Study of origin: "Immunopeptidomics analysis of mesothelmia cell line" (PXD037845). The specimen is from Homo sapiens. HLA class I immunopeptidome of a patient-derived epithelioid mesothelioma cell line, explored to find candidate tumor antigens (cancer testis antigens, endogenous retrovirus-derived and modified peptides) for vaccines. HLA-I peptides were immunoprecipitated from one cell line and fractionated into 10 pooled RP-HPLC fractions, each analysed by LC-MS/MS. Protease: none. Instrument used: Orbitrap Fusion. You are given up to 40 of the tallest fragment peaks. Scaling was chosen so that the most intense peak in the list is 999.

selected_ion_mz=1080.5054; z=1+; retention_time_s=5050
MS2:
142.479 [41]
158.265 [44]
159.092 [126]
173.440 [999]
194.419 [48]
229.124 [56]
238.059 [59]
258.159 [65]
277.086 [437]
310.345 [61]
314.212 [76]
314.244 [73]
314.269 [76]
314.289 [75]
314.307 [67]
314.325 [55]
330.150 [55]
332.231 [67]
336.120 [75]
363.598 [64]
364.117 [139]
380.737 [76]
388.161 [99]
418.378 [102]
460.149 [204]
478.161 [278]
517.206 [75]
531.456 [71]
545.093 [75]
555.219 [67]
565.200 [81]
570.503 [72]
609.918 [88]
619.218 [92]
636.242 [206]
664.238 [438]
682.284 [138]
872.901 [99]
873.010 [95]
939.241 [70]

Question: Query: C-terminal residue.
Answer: That is valine (V).

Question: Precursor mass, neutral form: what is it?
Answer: 1079.498 Da; that is (m/z − 1.00728) times 1.

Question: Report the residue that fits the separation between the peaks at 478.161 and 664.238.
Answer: Delta = 186.077; match: tryptophan (W) (residue mass 186.079).

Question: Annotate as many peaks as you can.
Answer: imm W (159.092), b2 (277.086), a3 (336.120), b3 (364.117), internal-SNW (388.161), b4-H2O (460.149), b4 (478.161), internal-ESNW (517.206), a5 (636.242), b5 (664.238)

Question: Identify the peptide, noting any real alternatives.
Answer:
1. M(ox)ESNWVSLV, probability 99%